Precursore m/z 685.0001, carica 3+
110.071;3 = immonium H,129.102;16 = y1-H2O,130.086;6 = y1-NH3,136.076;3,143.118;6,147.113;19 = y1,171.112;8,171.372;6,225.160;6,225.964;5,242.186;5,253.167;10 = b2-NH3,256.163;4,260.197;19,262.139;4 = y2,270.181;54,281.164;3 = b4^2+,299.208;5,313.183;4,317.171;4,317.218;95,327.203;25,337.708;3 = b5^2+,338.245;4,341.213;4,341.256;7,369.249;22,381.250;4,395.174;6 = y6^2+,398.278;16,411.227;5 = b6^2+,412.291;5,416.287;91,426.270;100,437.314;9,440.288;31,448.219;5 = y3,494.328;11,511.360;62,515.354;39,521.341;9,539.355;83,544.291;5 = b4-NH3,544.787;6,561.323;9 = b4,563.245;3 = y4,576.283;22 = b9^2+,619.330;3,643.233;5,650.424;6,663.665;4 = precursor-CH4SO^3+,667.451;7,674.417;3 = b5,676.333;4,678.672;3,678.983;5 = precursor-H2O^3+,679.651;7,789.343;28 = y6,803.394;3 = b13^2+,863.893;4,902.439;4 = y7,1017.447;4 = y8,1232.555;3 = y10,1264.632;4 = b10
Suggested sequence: LRPH(+57.02)LM(+15.99)SQDIPEDWDK (confidence 65%) or (+57.02)-LRPHLM(+15.99)SQDIPEDWDK (confidence 15%)
The fragments leave the site open.
Observed mass: 2051.978 Da

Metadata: Organism(s): Scophthalmus maximus. Conditions of this sample: material: liver lipid droplets; time: 48 hours post-injection; treatment: PBS injection (control). Digestion protease: trypsin. Instrument: Q Exactive HF; fragmentation: HCD.